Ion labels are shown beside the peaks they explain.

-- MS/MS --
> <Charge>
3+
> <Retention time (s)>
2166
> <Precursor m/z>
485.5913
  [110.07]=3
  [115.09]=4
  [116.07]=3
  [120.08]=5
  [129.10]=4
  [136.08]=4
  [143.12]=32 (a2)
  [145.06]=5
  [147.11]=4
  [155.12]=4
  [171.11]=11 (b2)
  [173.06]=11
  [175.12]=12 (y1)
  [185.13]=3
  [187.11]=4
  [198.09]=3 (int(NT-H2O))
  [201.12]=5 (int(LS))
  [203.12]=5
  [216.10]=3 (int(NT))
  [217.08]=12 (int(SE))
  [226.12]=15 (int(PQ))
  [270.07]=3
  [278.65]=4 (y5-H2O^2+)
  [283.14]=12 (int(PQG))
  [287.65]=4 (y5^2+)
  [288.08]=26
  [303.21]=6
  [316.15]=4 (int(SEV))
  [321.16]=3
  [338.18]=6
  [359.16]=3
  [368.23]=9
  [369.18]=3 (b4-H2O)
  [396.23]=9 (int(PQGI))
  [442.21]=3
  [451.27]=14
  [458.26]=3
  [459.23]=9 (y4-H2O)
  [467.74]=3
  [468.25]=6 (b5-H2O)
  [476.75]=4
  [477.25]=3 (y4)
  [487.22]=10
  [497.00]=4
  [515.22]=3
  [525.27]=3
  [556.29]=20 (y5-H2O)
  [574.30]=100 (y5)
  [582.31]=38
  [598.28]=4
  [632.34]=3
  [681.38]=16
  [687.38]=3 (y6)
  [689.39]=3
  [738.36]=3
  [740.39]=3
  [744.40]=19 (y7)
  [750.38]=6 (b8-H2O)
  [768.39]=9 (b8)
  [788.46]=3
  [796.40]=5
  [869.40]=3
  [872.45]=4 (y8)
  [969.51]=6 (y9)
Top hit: GLSEVPQGIPSNTR (very strong, 99%)
Precursor error: -0.3 ppm | Source protein: Leucine-rich repeat-containing protein 4 (LRRC4, Q9HBW1) | Protein positions: 65-78 | Species: Homo sapiens | Order not fixed by the main ion series: G1-L2, S3-V5, S11-T13

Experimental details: The sample under study is from Homo sapiens. Proteins were digested with trypsin. Tandem mass spectra were obtained by HCD.